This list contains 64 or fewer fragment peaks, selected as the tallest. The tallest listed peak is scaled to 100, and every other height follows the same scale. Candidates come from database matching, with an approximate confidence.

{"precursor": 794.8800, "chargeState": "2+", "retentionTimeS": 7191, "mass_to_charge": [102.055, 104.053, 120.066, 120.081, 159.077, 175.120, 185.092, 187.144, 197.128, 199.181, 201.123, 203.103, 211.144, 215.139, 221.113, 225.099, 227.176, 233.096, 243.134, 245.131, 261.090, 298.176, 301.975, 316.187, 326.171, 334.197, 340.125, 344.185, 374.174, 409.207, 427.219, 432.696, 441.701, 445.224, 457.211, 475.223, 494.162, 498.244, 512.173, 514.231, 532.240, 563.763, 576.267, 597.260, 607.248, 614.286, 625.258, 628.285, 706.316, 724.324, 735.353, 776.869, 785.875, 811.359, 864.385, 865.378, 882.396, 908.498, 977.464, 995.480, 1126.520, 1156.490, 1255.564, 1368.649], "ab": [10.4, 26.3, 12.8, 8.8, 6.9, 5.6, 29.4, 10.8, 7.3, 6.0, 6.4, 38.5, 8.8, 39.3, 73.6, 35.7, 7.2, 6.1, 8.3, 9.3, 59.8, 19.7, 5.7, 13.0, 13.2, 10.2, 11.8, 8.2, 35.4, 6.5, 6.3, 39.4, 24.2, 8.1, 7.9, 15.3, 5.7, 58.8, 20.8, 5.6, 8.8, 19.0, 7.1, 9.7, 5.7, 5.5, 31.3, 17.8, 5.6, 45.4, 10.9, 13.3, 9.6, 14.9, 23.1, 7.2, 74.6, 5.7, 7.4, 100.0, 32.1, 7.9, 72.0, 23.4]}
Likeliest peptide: SHDGDIVSAIMELTT [confident, 99%]
Modified residues: none | Theoretical neutral mass: 1587.7450 Da | Error: +0.3 ppm | Share of listed intensity explained: 86% | Backbone bonds with an ion: 12 of 14 | Neutral mass: 1587.745 Da | Residues the ladder does not order: S1-H2, G4-D5
Annotated peaks: 102.06 = y1-H2O, 104.05 = imm(M), 120.07 = y1, 159.08 = internal SA, 187.14 = internal LT-CO, 197.13 = internal LT-H2O, 203.10 = y2-H2O, 215.14 = internal LT, 221.11 = y2, 225.10 = b2, 233.10 = internal ME-CO, 243.13 = internal EL, 245.13 = internal IM, 261.09 = internal ME, 316.19 = y3-H2O, 326.17 = internal ELT-H2O, 334.20 = y3, 340.13 = b3, 344.19 = internal ELT, 374.17 = internal IME, 432.70 = b9-H2O 2+, 441.70 = b9 2+, 475.22 = internal MELT, 494.16 = b5-H2O, 498.24 = b10 2+, 512.17 = b5, 563.76 = b11 2+, 576.27 = y5-H2O, 597.26 = a6, 607.25 = b6-H2O, 625.26 = b6, 628.29 = b12 2+, 706.32 = b7-H2O, 724.32 = b7, 735.35 = b14 2+, 785.88 = precursor-H2O 2+, 811.36 = b8, 864.39 = b9-H2O, 882.40 = b9, 977.46 = b10-H2O, 995.48 = b10, 1126.52 = b11, 1255.56 = b12, 1368.65 = b13

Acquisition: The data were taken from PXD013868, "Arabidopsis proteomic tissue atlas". Sample origin: Arabidopsis thaliana. Sample details: strain: Columbia-0; genotype: wild type. Protein cleavage by trypsin. Spectra were recorded on Q Exactive HF using HCD fragmentation.